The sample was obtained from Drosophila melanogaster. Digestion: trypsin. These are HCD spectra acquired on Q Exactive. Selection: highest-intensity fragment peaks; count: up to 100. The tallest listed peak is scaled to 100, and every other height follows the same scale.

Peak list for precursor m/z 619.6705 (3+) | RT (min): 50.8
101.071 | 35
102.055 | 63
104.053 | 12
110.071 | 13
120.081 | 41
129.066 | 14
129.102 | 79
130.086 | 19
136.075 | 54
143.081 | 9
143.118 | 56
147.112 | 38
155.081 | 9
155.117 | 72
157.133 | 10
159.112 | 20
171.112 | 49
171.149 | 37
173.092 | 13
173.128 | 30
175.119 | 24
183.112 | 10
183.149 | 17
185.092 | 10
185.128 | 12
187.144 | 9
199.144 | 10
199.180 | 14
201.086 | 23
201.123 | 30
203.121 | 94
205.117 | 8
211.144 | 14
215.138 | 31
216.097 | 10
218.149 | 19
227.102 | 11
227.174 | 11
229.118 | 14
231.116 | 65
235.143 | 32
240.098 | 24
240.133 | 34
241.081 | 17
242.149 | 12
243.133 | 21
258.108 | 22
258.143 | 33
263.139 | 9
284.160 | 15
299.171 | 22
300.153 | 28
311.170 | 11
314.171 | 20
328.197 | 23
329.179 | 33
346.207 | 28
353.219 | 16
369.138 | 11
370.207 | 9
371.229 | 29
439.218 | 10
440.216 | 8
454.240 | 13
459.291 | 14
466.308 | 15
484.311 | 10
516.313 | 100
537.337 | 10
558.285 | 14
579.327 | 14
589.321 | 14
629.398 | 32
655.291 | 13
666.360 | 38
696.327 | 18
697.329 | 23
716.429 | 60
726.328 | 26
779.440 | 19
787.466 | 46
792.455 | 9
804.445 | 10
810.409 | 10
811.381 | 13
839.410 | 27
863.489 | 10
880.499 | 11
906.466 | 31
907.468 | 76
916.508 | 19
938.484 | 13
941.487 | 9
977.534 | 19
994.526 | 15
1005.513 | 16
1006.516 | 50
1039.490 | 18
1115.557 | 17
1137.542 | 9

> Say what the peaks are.
101.071,immonium Q
102.055,a1
129.102,y1-H2O
130.086,y1-NH3
147.112,y1
201.123,y2-NH3
218.149,y2
240.133,b2-H2O
258.143,b2
299.171,internal GIQ
314.171,internal LAE
328.197,y3-H2O
329.179,y3-NH3
346.207,y3
353.219,b3-H2O
370.207,internal GIQA
371.229,b3
459.291,y4
484.311,b4
516.313,y5
537.337,b5-H2O
629.398,y6
716.429,y7
787.466,y8
916.508,y9
941.487,b8

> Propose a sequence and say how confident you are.
* EKLLAEEQEASIGIQAK [99%]

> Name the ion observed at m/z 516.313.
m/z 516.313: y5, the last 5 residues (GIQAK), charge 1+.

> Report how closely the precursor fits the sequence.
Calc. m/z 619.6703, error +0.3 ppm.